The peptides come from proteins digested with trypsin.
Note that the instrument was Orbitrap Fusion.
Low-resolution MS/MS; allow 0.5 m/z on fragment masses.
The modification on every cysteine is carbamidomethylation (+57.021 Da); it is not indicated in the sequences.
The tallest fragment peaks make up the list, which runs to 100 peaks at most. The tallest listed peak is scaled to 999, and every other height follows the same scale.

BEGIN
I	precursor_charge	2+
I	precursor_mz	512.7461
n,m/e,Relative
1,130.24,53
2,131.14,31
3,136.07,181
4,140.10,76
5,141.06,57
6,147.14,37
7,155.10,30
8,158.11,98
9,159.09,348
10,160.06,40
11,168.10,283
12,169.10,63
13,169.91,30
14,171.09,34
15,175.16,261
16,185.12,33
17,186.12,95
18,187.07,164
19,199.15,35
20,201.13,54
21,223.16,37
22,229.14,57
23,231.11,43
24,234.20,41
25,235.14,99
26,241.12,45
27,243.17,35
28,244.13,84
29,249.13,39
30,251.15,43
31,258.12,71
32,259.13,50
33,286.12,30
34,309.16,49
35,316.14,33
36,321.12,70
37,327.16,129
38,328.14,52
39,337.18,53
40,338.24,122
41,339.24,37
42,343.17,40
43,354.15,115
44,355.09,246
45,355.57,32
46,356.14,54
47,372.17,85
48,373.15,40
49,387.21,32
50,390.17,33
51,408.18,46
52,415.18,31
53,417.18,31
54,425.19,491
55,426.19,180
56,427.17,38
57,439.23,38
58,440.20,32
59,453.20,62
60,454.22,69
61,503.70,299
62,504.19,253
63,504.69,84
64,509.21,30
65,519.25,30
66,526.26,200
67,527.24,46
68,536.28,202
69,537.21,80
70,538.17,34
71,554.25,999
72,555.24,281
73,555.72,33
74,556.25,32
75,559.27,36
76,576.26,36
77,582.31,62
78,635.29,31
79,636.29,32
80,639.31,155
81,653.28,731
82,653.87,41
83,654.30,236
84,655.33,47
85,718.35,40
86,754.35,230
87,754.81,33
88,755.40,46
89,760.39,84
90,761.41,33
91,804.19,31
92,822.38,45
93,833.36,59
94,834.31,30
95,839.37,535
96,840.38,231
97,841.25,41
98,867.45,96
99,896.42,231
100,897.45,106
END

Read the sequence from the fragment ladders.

Precursor neutral mass is 1023.478 Da (m/z 512.7461, charge state 2+).

y ladder as read from the C-terminus, with water plus a proton (19.018) as the base:
y1 175.16: +156.14 = R
y2 338.24: +163.08 = Y
y3 425.19: +86.95 = S
y4 554.25: +129.06 = E
y5 653.28: +99.03 = V
y6 839.37: +186.09 = W
y7 896.42: +57.05 = G
Delta mass, final y ion to intact peptide (MH+): 128.06 = K/Q

Take a proton (1.007) as the start and read the b series from the N-terminus:
b2 186.12: +185.11 = maybe A + N, or G + K/Q; order not shown
b3 372.17: +186.05 = W

The peptide in the match is QGWVESYR, at 1023.477 Da by calculation. The ladders do not distinguish K from Q.

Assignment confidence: 0.99
Peak assignments: {"175.16": "y_1", "338.24": "y_2", "425.19": "y_3", "554.25": "y_4", "653.28": "y_5", "327.16": "y_5++", "839.37": "y_6", "896.42": "y_7", "186.12": "b_2", "372.17": "b_3", "321.12": "y_2-NH3", "408.18": "y_3-NH3", "536.28": "y_4-H2O", "635.29": "y_5-H2O", "636.29": "y_5-NH3", "168.10": "b_2-H2O", "354.15": "b_3-H2O", "355.09": "b_3-NH3", "453.20": "b_4-H2O", "454.22": "b_4-NH3", "582.31": "b_5-H2O", "833.36": "b_7-NH3", "158.11": "a_2 or y_1-NH3", "503.70": "parent-H2O++", "136.07": "imm Y", "159.09": "imm W", "426.19": "y_3 isotope", "555.24": "y_4 isotope", "834.31": "b_7-NH3 isotope", "840.38": "y_6 isotope", "897.45": "y_7 isotope"}